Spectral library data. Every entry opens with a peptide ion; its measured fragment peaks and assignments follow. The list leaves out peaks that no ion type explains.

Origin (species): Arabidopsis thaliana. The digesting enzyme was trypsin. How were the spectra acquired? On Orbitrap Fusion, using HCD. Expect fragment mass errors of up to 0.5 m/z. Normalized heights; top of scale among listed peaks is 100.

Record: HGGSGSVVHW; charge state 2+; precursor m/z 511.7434
[205.0, 5.8] y1; [234.0, 3.7] b3-H2O; [252.0, 2.8] b3; [324.2, 13.2] y2-H2O; [339.3, 3.0] b4; [342.2, 63.5] y2;
[409.9, 38.3] b9^2+; [441.3, 6.0] y3; [483.2, 9.3] b6; [502.8, 5.4] parent-H2O^2+; [564.3, 17.2] b7-H2O; [565.2, 5.9] b7-H2O iso1;
[582.3, 44.8] b7; [583.3, 13.2] b7 iso1; [663.3, 14.0] b8-H2O; [681.3, 100.0] b8; [682.4, 43.6] b8 iso1; [818.3, 6.4] b9;
[819.5, 2.9] b9 iso1; [828.4, 10.3] y8; [885.4, 28.2] y9; [886.4, 8.6] y9 iso1
Confidence in the match: 99%

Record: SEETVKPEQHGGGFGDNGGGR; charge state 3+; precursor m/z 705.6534
[217.1, 51.7] b2; [346.1, 24.4] b3 or y4; [429.2, 17.9] b4-H2O; [430.2, 7.2] b4-H2O iso1; [447.2, 23.1] b4 or y10^2+; [460.2, 21.7] y5;
[528.3, 25.7] b5-H2O; [544.2, 30.1] y12^2+; [546.4, 9.0] b5; [583.4, 30.8] b10^2+; [611.9, 9.6] b11^2+; [632.3, 30.6] y7;
[634.0, 54.9] y19^3+; [672.7, 8.3] y14^2+; [700.0, 71.7] parent-H2O^3+; [721.3, 97.1] y15^2+; [771.1, 7.5] b15^2+; [776.5, 21.5] y16-H2O^2+;
[779.3, 8.0] y8; [785.3, 62.8] y16^2+; [834.9, 31.9] y17^2+; [885.8, 60.5] b17^2+ or y18^2+; [893.4, 39.0] y10; [894.4, 20.8] y10 iso1;
[940.8, 7.3] y19-H2O^2+; [949.9, 19.9] y19^2+; [950.4, 100.0] y11; [1028.5, 17.5] b9; [1029.5, 10.2] b9 iso1
Confidence in the match: 99%

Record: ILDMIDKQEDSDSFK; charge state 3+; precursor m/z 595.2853
[227.2, 39.2] b2; [381.2, 11.8] y3; [583.4, 41.6] y5; [584.3, 16.3] y5 iso1; [599.8, 18.8] y10^2+; [656.4, 71.5] y11^2+;
[698.3, 36.9] y6; [699.3, 13.9] y6 iso1; [721.8, 34.8] y12^2+; [779.3, 100.0] y13^2+; [827.3, 44.2] y7; [835.9, 62.8] y14^2+;
[937.4, 13.0] y8-H2O; [955.6, 40.7] y8; [956.5, 18.0] y8 iso1; [1083.4, 14.9] y9; [1198.5, 55.7] y10; [1199.6, 22.8] y10 iso1
Confidence in the match: 99%

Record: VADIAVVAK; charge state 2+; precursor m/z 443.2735
[218.1, 43.6] y2; [286.2, 76.2] b3; [299.2, 10.6] y3-H2O; [317.3, 52.9] y3; [399.3, 68.8] b4; [416.3, 18.9] y4;
[452.3, 24.6] b5-H2O; [487.4, 50.0] y5; [488.4, 17.3] y5 iso1; [569.3, 11.1] b6; [600.5, 36.0] y6; [715.5, 100.0] y7;
[716.4, 25.6] y7 iso1; [786.4, 55.6] y8
Confidence in the match: 99%

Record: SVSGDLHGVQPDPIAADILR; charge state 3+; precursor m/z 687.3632
[401.4, 13.6] y3; [435.0, 53.3] y8^2+; [530.2, 12.3] b11-H2O^2+; [540.7, 14.2] y10^2+; [587.3, 21.1] y5; [658.4, 99.2] y6;
[659.5, 36.0] y6 iso1; [807.9, 15.8] y15^2+; [852.4, 35.2] b9; [868.5, 100.0] y8; [937.9, 48.6] y18^2+; [980.5, 41.7] b10;
[1080.8, 51.8] y10
Confidence in the match: 99%

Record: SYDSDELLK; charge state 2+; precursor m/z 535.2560
[223.1, 100.0] a2; [243.1, 3.8] y2-NH3; [251.1, 10.4] b2; [260.2, 8.6] y2; [366.1, 2.8] b3; [373.2, 4.3] y3;
[502.4, 6.1] y4; [617.5, 3.1] y5; [704.3, 16.3] y6; [801.4, 4.0] y7-H2O; [819.4, 62.7] y7; [820.5, 35.0] y7 iso1;
[982.4, 2.5] y8
Confidence in the match: 99%